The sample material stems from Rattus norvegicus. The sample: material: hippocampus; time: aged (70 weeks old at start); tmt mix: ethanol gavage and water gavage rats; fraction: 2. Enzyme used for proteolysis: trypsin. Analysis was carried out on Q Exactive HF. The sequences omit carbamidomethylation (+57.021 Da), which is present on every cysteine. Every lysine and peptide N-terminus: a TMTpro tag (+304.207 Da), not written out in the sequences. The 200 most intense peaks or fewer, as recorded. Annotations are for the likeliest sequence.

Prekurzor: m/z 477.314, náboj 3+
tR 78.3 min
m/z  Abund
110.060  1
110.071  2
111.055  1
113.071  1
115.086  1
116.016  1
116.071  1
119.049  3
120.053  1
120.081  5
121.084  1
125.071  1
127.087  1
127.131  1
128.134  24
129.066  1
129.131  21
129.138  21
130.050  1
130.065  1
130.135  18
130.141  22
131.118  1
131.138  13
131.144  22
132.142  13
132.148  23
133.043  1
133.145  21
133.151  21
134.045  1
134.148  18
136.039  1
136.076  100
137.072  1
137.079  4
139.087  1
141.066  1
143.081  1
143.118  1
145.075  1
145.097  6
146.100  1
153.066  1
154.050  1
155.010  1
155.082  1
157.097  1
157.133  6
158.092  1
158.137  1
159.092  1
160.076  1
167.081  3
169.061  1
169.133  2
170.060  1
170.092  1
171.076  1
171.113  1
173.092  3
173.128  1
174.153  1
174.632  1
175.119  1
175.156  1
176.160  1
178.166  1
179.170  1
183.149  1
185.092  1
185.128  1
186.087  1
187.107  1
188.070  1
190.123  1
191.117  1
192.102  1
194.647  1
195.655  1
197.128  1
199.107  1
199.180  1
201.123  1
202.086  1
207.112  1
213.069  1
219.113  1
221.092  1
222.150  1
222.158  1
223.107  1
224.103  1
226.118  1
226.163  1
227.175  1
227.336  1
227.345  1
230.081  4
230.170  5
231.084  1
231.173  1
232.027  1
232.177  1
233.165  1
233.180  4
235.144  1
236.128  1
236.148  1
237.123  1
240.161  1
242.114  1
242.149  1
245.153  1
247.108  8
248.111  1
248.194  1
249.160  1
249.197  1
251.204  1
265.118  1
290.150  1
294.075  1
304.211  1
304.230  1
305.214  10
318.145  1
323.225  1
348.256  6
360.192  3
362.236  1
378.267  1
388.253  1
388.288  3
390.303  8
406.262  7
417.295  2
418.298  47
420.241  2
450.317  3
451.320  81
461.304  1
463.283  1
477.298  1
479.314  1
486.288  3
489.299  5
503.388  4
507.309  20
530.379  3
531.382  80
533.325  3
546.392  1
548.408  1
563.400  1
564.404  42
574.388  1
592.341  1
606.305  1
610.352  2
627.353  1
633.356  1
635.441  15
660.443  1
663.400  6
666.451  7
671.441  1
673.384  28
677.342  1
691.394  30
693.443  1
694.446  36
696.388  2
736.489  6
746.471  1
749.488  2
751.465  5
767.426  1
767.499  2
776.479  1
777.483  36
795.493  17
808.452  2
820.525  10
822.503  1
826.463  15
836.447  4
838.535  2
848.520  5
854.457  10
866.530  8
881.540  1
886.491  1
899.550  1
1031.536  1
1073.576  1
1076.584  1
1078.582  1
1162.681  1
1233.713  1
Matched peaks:
y1 +K: 451.320
y1^2: 226.163
y2 +L: 564.404
y3 +A: 635.441
y4 +T: 736.489
y5 +Y: 899.550
b1 +L: 418.298
b2 +L: 531.382
b3 +Y: 694.446
b4 +T: 795.493
b5 +A: 866.530
y2-H2O: 546.392
y5-H2O: 881.540
b4-H2O: 777.483
b5-H2O: 848.520
a1: 390.303
a2: 503.388
a3: 666.451
a4: 767.499
a5: 838.535
int. TA-CO: 145.097
int. TA-H2O: 155.082
int. AL-CO: 157.133
int. TA: 173.092
int. AL: 185.128
int. YT-CO: 237.123
int. YT-H2O: 247.108
int. YT: 265.118
imm(Y): 136.076
intact tag: 305.214
reporter ion: 127.131
reporter ion: 128.134
reporter ion: 129.131
reporter ion: 129.138
reporter ion: 130.135
reporter ion: 130.141
reporter ion: 131.138
reporter ion: 131.144
reporter ion: 132.142
reporter ion: 132.148
reporter ion: 133.145
reporter ion: 133.151
reporter ion: 134.148
imm(Y)+i: 137.079
int. TA-CO+i: 146.100
int. AL-CO+i: 158.137
int. YT-H2O+i: 248.111
Assignment: LLYTALK (confidence 99%)
PTMs: only the fixed ones | Calculated mass: 1428.9201 Da | Share of listed intensity explained: 75% | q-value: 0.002 | Order not fixed by the main ion series: none